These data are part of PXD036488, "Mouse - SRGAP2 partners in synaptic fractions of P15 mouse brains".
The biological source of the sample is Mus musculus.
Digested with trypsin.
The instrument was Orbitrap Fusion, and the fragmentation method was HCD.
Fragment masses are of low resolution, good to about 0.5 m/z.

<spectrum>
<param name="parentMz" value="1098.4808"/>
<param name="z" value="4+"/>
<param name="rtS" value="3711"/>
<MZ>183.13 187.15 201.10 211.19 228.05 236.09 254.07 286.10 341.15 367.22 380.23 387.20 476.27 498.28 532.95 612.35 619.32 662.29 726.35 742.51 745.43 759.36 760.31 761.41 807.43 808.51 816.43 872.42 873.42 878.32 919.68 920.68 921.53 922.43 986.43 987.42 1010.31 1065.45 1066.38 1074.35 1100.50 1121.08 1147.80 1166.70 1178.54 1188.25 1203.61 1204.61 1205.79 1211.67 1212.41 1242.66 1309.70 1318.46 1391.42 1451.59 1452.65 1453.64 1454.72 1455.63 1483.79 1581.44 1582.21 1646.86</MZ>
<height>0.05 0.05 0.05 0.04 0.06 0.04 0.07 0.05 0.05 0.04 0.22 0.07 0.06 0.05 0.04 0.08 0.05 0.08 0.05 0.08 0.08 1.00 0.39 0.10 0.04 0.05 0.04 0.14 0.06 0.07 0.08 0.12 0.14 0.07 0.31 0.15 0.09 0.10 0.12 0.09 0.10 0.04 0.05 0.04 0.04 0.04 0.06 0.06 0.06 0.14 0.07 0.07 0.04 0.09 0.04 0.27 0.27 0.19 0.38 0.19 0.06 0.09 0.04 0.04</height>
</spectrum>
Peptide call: RGEKDETEYEYSGSEEEEEENDSGEPSSILNLPGESTLR
Confidence in the match: very likely, 90%
Modified residues: none
Explained intensity: 53%
Cleavages seen: 13 of 38
Protein: Traf2 and NCK-interacting protein kinase (Tnik, P83510)
Organism: Mus musculus
Peak annotations:
y7+	759.36
y7+ isotope	760.31
b25++	1454.72
y9+	986.43
y7++	380.23
y9+ isotope	987.42
y8+	872.42
b32+++	1211.67
b18-H2O++	1065.45
b22++	1318.46
b18++	1074.35
b17++	1010.31
b28-H2O++ or b28-NH3++	1581.44
y6+	662.29
y23-H2O++	1242.66
b20++	1203.61
y14+	1483.79
y8+ isotope	873.42
y4+	476.27
b10++	619.32
b29++	1646.86
b4++	236.09